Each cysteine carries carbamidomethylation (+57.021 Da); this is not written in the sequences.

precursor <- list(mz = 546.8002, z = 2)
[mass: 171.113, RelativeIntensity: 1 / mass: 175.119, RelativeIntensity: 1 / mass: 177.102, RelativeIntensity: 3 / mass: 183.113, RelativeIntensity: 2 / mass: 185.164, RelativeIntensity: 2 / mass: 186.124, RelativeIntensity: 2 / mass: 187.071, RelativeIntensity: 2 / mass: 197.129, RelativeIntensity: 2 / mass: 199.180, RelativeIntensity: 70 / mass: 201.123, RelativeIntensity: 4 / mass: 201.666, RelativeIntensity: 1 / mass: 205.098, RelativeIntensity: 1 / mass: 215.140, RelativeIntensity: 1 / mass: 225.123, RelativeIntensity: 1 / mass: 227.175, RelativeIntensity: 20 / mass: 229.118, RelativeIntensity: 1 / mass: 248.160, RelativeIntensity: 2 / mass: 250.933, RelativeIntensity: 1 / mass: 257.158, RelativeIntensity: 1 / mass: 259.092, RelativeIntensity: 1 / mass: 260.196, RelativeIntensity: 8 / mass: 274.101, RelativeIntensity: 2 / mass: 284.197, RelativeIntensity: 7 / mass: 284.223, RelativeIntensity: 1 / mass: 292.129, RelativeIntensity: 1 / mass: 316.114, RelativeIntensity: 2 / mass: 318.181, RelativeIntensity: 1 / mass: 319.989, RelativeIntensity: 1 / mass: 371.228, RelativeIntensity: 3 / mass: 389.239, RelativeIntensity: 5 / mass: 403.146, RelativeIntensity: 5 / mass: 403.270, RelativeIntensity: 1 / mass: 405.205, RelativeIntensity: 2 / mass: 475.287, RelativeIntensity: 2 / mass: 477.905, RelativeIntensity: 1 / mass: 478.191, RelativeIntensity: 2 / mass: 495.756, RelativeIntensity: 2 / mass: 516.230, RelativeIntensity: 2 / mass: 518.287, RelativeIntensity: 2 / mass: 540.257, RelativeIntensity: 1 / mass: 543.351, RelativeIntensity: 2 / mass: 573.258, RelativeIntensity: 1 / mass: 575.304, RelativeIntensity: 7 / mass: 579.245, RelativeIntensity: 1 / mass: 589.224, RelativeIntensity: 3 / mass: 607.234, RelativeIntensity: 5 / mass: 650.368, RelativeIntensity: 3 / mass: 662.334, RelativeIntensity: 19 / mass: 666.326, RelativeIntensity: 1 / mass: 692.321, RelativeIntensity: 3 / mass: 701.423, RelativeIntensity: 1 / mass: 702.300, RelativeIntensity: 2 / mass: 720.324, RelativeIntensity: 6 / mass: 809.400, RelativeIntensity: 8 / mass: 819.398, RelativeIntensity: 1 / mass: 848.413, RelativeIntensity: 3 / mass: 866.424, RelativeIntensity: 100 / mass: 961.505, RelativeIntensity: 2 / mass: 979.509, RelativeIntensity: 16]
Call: LLGFSGEEIK 99%
Modifications: none
Calculated monoisotopic mass: 1091.5863 Da
Backbone bonds with an ion: 8 of 9
Source protein: Reverse gyrase 2 (rgy2, O67226)
Measured neutral mass: 1091.586 Da
Annotated peaks:
[mass: 171.113, RelativeIntensity: 1, assignment: internal LG / mass: 175.119, RelativeIntensity: 1, assignment: ? / mass: 177.102, RelativeIntensity: 3, assignment: internal GF-CO / mass: 183.113, RelativeIntensity: 2, assignment: ? / mass: 185.164, RelativeIntensity: 2, assignment: ? / mass: 186.124, RelativeIntensity: 2, assignment: ? / mass: 187.071, RelativeIntensity: 2, assignment: internal GE / mass: 197.129, RelativeIntensity: 2, assignment: ? / mass: 199.180, RelativeIntensity: 70, assignment: a2 / mass: 201.123, RelativeIntensity: 4, assignment: ? / mass: 201.666, RelativeIntensity: 1, assignment: ? / mass: 205.098, RelativeIntensity: 1, assignment: internal GF / mass: 215.140, RelativeIntensity: 1, assignment: ? / mass: 225.123, RelativeIntensity: 1, assignment: ? / mass: 227.175, RelativeIntensity: 20, assignment: b2 / mass: 229.118, RelativeIntensity: 1, assignment: ? / mass: 248.160, RelativeIntensity: 2, assignment: ? / mass: 250.933, RelativeIntensity: 1, assignment: ? / mass: 257.158, RelativeIntensity: 1, assignment: ? / mass: 259.092, RelativeIntensity: 1, assignment: internal EE / mass: 260.196, RelativeIntensity: 8, assignment: y2 / mass: 274.101, RelativeIntensity: 2, assignment: internal SGE / mass: 284.197, RelativeIntensity: 7, assignment: b3 / mass: 284.223, RelativeIntensity: 1, assignment: ? / mass: 292.129, RelativeIntensity: 1, assignment: internal GFS / mass: 316.114, RelativeIntensity: 2, assignment: internal GEE / mass: 318.181, RelativeIntensity: 1, assignment: internal LGF / mass: 319.989, RelativeIntensity: 1, assignment: ? / mass: 371.228, RelativeIntensity: 3, assignment: y3-H2O / mass: 389.239, RelativeIntensity: 5, assignment: y3 / mass: 403.146, RelativeIntensity: 5, assignment: internal SGEE / mass: 403.270, RelativeIntensity: 1, assignment: ? / mass: 405.205, RelativeIntensity: 2, assignment: y7^2 / mass: 475.287, RelativeIntensity: 2, assignment: ? / mass: 477.905, RelativeIntensity: 1, assignment: ? / mass: 478.191, RelativeIntensity: 2, assignment: ? / mass: 495.756, RelativeIntensity: 2, assignment: ? / mass: 516.230, RelativeIntensity: 2, assignment: ? / mass: 518.287, RelativeIntensity: 2, assignment: y4 / mass: 540.257, RelativeIntensity: 1, assignment: ? / mass: 543.351, RelativeIntensity: 2, assignment: ? / mass: 573.258, RelativeIntensity: 1, assignment: ? / mass: 575.304, RelativeIntensity: 7, assignment: y5 / mass: 579.245, RelativeIntensity: 1, assignment: ? / mass: 589.224, RelativeIntensity: 3, assignment: ? / mass: 607.234, RelativeIntensity: 5, assignment: ? / mass: 650.368, RelativeIntensity: 3, assignment: ? / mass: 662.334, RelativeIntensity: 19, assignment: y6 / mass: 666.326, RelativeIntensity: 1, assignment: ? / mass: 692.321, RelativeIntensity: 3, assignment: ? / mass: 701.423, RelativeIntensity: 1, assignment: ? / mass: 702.300, RelativeIntensity: 2, assignment: ? / mass: 720.324, RelativeIntensity: 6, assignment: ? / mass: 809.400, RelativeIntensity: 8, assignment: y7 / mass: 819.398, RelativeIntensity: 1, assignment: ? / mass: 848.413, RelativeIntensity: 3, assignment: y8-H2O / mass: 866.424, RelativeIntensity: 100, assignment: y8 / mass: 961.505, RelativeIntensity: 2, assignment: y9-H2O / mass: 979.509, RelativeIntensity: 16, assignment: y9]

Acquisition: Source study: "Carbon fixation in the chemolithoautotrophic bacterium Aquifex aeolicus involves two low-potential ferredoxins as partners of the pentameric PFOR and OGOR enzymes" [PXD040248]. Sample origin: Aquifex aeolicus. Sample details: strain: VF5; material: cells; medium: SME mineral medium with H2/CO2 and thiosulfate; time: late exponential phase; extract: soluble fraction. Digested with trypsin. Note that the data were acquired on Q Exactive with HCD fragmentation.